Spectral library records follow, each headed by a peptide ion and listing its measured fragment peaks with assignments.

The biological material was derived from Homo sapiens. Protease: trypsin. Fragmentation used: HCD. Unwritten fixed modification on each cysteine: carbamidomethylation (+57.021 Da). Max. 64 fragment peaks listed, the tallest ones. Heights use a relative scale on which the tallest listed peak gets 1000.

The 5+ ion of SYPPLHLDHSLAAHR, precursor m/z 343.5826
> (110.072,247) Imm-H
> (135.068,21)
> (136.076,301) Imm-Y
> (156.593,50) y2^2+
> (160.076,74)
> (173.129,61)
> (175.119,152) y1
> (178.087,151)
> (183.150,86) internal PL-28
> (192.112,32) y3^2+
> (209.134,41)
> (211.145,34) internal PL
> (223.108,1000) a2
> (223.132,28)
> (223.156,22) internal LH-28
> (225.098,22) internal HS
> (227.630,27) y4^2+
> (251.103,48) b2
> (251.150,36) internal LH
> (253.094,20) internal DH
> (264.481,19) y7^3+
> (312.178,81) y2
> (325.213,20)
> (327.201,20)
> (327.688,33) y6^2+
> (328.187,65)
> (337.187,39)
> (357.190,25)
> (362.200,30)
> (362.450,19)
> (366.177,28) internal HLD
> (366.702,154)
> (366.953,102)
> (383.215,185) y3
> (386.204,45) y10^3+
> (387.212,31) y7-18^2+
> (391.701,21)
> (391.719,75)
> (396.218,44) y7^2+
> (400.706,54)
> (405.717,123)
> (426.722,19)
> (440.227,115)
> (443.251,21)
> (445.256,50) internal PPLH
> (449.233,134)
> (450.248,61)
> (453.730,29) y8^2+
> (454.252,311) y4
> (456.249,125) y12^3+
> (496.770,24)
> (501.268,32) y9-18^2+
> (505.776,25)
> (510.273,42) y9^2+
> (541.294,34)
> (567.337,85) y5
> (569.798,40) y10-18^2+
> (576.314,39) internal PLHLD
> (578.803,143) y10^2+
> (635.345,42) y11^2+
> (654.370,87) y6
> (673.368,50) internal PPLHLD
> (791.427,21) y7
> (906.456,27) y8
Probability: 99%

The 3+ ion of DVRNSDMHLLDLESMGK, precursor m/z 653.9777
> (101.005,138)
> (101.071,161)
> (102.055,215) Imm-E
> (110.071,876) Imm-H
> (120.080,434)
> (128.069,129)
> (129.065,259)
> (129.102,557) y1-18
> (130.086,322) y1-17
> (136.075,627)
> (142.109,195)
> (143.117,582)
> (147.112,678) y1
> (171.112,191)
> (186.123,122) y2-18
> (187.143,634)
> (201.122,151) internal LD-28
> (204.134,335) y2
> (215.138,313) internal LE-28
> (218.148,155)
> (229.118,144) internal LD
> (240.097,494)
> (243.132,151) internal LE
> (269.104,189) internal MH
> (311.133,121)
> (422.204,221) y4
> (426.159,274)
> (455.296,349)
> (464.207,410)
> (478.204,1000) b8^2+
> (489.264,160)
> (501.756,146)
> (520.745,172)
> (534.746,403) b9^2+
> (571.790,196) y10^2+
> (572.282,207) b5
> (591.289,213) b10^2+
> (602.344,135)
> (615.635,359) y16^3+
> (637.320,257) y11^2+
> (637.813,188)
> (644.390,188)
> (648.797,418) b11^2+
> (664.322,147) y6
> (687.302,821) b6
> (715.430,246)
> (732.886,123)
> (739.040,125)
> (748.904,225)
> (749.391,157)
> (769.860,159) b13^2+
> (779.359,310) y7
> (804.369,135) b14-18^2+
> (807.408,132)
> (813.383,235) b14^2+
> (815.741,269)
> (816.075,544)
> (818.330,604) b7
> (892.441,542) y8
> (955.392,188) b8
> (1005.522,346) y9
> (1048.540,137)
> (1049.550,166)
> (1068.514,143)
Probability: 99%

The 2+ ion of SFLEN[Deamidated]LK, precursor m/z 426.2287
> (120.081,232) Imm-F
> (129.103,94) y1-18
> (130.087,43) y1-17
> (144.081,60)
> (147.113,89) y1
> (162.092,115)
> (189.103,10)
> (201.124,15)
> (207.113,1000) a2
> (215.140,37) internal LE-28
> (233.165,37) internal FL-28
> (235.108,108) b2
> (242.187,35) y2-18
> (243.134,70) internal LE
> (245.077,23) internal EN[Deamidated]
> (260.197,240) y2
> (261.160,10) internal FL
> (340.150,12) internal LEN[Deamidated]-18
> (357.177,35)
> (357.215,12) y3-18
> (358.161,204) internal LEN[Deamidated]
> (374.240,26)
> (375.224,69) y3
> (442.269,10)
> (443.251,38)
> (471.246,21) internal LEN[Deamidated]L
> (485.273,18)
> (486.258,42) y4-18
> (503.285,23)
> (504.268,74) y4
> (505.279,12)
> (599.343,14) y5-18
> (616.368,84)
> (617.354,302) y5
> (764.420,12) y6
Probability: 95%

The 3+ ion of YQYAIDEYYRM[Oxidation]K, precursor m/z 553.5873
> (101.005,61)
> (101.071,25) Imm-Q
> (102.055,95) Imm-E
> (110.071,92)
> (119.048,27)
> (120.081,122)
> (129.102,213) y1-18
> (130.086,97) y1-17
> (136.075,1000) Imm-Y
> (147.043,70)
> (147.112,219) y1
> (157.132,70)
> (167.080,26)
> (173.127,68)
> (181.096,276)
> (201.122,45)
> (207.111,105) internal YA-28
> (215.137,71)
> (227.101,26)
> (235.106,152) internal YA
> (238.152,26)
> (243.132,51)
> (256.164,146)
> (258.074,43)
> (262.137,61)
> (275.102,85) b2-17
> (292.128,179) b2
> (373.170,27)
> (375.219,41)
> (393.184,41)
> (398.215,59)
> (407.696,27)
> (472.226,24)
> (490.258,45)
> (493.880,121)
> (510.723,46) y7^2+
> (534.882,95)
> (535.263,46) y8-64^2+
> (549.309,49) y4-64
> (567.264,89) y8^2+
> (570.784,23) y9-64^2+
> (571.287,24) y9-64^2+ M+1
> (602.782,88) y9^2+
> (613.306,52) y4
> (619.338,48)
> (626.082,25)
> (646.318,46)
> (652.322,143)
> (652.814,66)
> (684.315,198) y10^2+
> (703.010,24)
> (704.380,26)
> (707.830,70)
> (732.385,72)
> (739.334,54) y11-18^2+
> (739.829,72) y11-17^2+
> (740.330,92) y11-17^2+ M+1
> (776.368,47) y5
> (828.382,115)
> (905.409,65) y6
> (956.428,68)
> (1020.451,121) y7
> (1021.423,49)
> (1069.511,25)
Probability: 99%